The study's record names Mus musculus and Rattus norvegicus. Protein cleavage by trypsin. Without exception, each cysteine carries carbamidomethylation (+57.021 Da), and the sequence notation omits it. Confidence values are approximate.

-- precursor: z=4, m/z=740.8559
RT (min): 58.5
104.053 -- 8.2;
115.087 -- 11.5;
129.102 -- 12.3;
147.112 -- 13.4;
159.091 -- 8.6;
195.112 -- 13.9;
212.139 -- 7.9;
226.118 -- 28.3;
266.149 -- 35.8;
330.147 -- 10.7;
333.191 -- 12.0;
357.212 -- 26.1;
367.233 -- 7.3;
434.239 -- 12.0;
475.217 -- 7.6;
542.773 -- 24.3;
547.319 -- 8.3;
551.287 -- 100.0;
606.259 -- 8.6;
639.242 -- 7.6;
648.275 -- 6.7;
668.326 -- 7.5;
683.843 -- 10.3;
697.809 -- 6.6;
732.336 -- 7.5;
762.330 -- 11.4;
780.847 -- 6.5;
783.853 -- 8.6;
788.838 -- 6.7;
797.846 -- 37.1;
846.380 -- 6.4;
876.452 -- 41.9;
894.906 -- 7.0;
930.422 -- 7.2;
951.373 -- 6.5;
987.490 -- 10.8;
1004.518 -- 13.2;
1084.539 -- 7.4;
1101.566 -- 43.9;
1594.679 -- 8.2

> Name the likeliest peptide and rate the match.
MPTFESEETKDVEAPPAPQNSQLTWK
Reliability: almost certain, 98%
Other contenders: none

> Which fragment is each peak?
  104.053 imm. M
  129.102 y1-H2O
  147.112 y1
  159.091 imm. W
  195.112 int. PP
  226.118 int. PQ
  266.149 int. APP
  330.147 b3
  333.191 y2
  434.239 y3
  475.217 int. PTFE
  542.773 y9-NH3(2+)
  547.319 y4
  551.287 y9(2+)
  606.259 b5
  648.275 b11(2+)
  668.326 int. PQNSQL
  697.809 b12(2+)
  762.330 b13(2+)
  788.838 b14-H2O(2+)
  797.846 b14(2+)
  846.380 b15(2+)
  876.452 y7
  894.906 b16(2+)
  930.422 b17(2+)
  951.373 b8
  987.490 y8-NH3
  1004.518 y8
  1084.539 y9-NH3
  1101.566 y9
  1594.679 b14